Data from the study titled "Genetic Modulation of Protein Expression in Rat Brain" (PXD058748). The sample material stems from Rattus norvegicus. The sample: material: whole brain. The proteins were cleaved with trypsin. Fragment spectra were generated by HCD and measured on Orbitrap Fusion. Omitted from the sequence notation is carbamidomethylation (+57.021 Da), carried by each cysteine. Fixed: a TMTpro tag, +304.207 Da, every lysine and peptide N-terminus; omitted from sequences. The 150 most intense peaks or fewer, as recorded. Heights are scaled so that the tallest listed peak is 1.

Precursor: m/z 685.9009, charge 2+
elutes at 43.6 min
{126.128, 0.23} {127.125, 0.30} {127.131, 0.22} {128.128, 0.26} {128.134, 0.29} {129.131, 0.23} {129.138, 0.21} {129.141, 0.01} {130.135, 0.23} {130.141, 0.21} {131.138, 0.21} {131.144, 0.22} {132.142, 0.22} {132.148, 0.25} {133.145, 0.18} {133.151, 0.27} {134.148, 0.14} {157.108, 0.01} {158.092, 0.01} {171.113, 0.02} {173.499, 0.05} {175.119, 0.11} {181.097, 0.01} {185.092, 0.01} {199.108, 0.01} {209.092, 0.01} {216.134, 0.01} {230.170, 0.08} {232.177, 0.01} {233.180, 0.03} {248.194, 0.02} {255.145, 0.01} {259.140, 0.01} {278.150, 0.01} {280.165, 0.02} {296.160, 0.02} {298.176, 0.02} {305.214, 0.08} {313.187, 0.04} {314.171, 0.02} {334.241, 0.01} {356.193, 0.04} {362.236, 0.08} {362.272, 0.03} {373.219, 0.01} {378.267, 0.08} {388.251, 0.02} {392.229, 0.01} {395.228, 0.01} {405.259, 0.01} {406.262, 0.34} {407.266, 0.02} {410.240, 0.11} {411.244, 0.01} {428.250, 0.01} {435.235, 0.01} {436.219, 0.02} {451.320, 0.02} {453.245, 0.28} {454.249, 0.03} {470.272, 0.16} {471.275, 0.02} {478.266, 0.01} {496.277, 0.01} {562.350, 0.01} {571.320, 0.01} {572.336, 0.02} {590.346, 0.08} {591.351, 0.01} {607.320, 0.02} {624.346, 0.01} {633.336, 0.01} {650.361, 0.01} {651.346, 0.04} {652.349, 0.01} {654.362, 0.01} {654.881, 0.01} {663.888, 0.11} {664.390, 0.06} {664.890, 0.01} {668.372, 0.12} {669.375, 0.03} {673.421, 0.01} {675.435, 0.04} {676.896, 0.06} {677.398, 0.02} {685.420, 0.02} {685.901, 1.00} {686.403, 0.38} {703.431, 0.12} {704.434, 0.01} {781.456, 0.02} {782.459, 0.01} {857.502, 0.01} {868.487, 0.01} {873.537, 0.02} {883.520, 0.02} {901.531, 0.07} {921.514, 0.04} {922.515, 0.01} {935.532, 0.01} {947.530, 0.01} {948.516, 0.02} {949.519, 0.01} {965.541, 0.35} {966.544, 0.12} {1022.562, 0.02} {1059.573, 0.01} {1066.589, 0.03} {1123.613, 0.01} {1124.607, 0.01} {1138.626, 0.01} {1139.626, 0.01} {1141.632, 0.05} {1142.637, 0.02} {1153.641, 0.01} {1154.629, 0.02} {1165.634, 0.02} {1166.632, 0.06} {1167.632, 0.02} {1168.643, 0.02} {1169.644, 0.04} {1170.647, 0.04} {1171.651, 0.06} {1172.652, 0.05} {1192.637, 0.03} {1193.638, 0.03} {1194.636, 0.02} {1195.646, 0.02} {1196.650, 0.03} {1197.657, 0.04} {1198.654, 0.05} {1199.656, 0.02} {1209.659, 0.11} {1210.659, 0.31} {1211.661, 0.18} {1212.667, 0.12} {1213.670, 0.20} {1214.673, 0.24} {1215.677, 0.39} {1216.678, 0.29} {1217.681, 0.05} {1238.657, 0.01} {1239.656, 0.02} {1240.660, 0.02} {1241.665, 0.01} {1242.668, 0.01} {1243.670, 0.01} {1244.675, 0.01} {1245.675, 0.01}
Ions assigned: precursor²⁺ 685.901 | precursor²⁺ isotope 686.403 | y9 965.541 | b1 406.262 | reporter 127.125 | reporter 128.134 | y4-NH3 453.245 | reporter 133.151 | reporter 128.128 | reporter 132.148 | reporter 129.131 | reporter 126.128 | reporter 130.135 | reporter 132.142 | reporter 127.131 | reporter 131.144 | reporter 130.141 | reporter 129.138 | reporter 131.138 | reporter 133.145 | y4 470.272 | reporter 134.148 | b4 703.431 | y6 668.372 | y9 isotope 966.544 | y1 175.119 | a1 378.267 | whole tag 305.214 | b3 590.346 | b6 901.531 | precursor-H2O²⁺ 676.896 | y3-NH3 356.193 | y6-NH3 651.346 | a4 675.435 | y4-NH3 isotope 454.249 | y6 isotope 669.375 | int(PSL-H2O) 280.165 | y9-NH3 948.516 | y7 781.456 | precursor-H2O²⁺ isotope 677.398 | int(PSL) 298.176 | b1 isotope 407.266 | a6 873.537 | b3-H2O 572.336 | int(PTP) 296.160 | y4 isotope 471.275 | b6-H2O 883.520 | y8 868.487 | y3 373.219 | y9-H2O 947.530 | b4 isotope 704.434 | y6-H2O 650.361 | y9-NH3 isotope 949.519 | y6-NH3 isotope 652.349 | y1-NH3 158.092 | int(PSLP) 395.228 | y5 571.320 | int(PSLPT) 496.277 | y2-NH3 259.140 | int(PTP-H2O) 278.150 | a3 562.350 | b3 isotope 591.351 | y1-H2O 157.108 | y7 isotope 782.459 | reporter 129.141
Peptide candidates:
* TPSLPTPPTR | near certain
Formula: C55[13C]7H104N14[15N]2O18 | Mass error: -1.3 ppm | Intensity explained: 67% | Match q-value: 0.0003 | Observed mass: 1369.787 Da | Order not fixed by the main ion series: P8-T9